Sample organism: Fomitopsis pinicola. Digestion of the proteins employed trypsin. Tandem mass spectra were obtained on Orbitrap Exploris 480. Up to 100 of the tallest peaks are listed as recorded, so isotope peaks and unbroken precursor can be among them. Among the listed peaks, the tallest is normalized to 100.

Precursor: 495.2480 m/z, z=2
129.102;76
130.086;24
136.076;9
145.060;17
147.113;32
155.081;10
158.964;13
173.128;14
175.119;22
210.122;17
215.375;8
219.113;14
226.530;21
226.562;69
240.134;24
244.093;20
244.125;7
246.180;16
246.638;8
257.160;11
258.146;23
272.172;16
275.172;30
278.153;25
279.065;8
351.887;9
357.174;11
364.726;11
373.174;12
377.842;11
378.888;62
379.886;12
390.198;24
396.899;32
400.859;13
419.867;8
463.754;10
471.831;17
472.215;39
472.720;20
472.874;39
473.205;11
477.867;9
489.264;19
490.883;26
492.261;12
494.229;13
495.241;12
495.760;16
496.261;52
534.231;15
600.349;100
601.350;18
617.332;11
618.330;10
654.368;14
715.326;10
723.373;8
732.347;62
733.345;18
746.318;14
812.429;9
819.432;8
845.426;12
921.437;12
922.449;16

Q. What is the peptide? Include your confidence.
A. GSLDQVDQK
Estimated confidence: very high
Runners-up: none close

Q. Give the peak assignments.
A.
- 129.102: y1-H2O
- 130.086: y1-NH3
- 145.060: b2
- 147.113: y1
- 240.134: b3-H2O
- 257.160: y2-H2O
- 258.146: b3
- 275.172: y2
- 373.174: b4
- 390.198: y3
- 489.264: y4
- 617.332: y5
- 715.326: b7
- 732.347: y6
- 733.345: y6 13C
- 845.426: y7

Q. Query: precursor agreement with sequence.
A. Using the theoretical m/z of 495.2485, one obtains an error of -1.1 ppm.

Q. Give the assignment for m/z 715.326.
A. m/z 715.326 represents b7, namely the first 7 residues (GSLDQVD), charge 1+.

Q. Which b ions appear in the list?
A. b2, b3, b4 and b7.

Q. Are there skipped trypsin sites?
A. No, none.